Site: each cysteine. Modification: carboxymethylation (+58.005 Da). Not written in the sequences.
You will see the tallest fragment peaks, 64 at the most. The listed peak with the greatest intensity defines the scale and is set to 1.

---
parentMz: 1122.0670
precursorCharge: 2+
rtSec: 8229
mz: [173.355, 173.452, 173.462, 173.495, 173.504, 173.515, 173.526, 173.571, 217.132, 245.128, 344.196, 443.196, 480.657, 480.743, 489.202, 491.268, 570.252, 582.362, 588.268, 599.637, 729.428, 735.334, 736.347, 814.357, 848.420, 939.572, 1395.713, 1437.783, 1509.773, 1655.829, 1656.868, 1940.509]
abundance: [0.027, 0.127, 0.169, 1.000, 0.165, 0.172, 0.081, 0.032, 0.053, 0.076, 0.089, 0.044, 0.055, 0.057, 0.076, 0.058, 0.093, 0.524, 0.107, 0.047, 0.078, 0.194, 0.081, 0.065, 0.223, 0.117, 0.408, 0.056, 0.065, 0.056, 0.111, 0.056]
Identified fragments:
* 582.36 = y5+
* 729.43 = y6+ +F
* 939.57 = y8+ +PL
* 1395.71 = y12+
* 489.20 = b4+
* 588.27 = b5+ +V
* 735.33 = b6+ +F
* 848.42 = b7+ +I
* 570.25 = b5-H2O+
* 344.20 = internal PFV
* 491.27 = internal PFVF
Best candidate: EDPFVFIPEDDPLFPPIQK
Est. probability: 90%
Alternatives: none
Chemical formula: C108H155N21O31
Monoisotopic mass: 2242.1198 Da
Share of listed intensity explained: 43%
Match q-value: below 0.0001

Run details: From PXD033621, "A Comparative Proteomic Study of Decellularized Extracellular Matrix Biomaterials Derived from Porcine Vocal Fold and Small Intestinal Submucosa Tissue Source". Sample origin: Sus scrofa. Experimental condition: material: vocal fold; treatment: decellularized. Proteolytic enzyme: trypsin. Run on Orbitrap Fusion.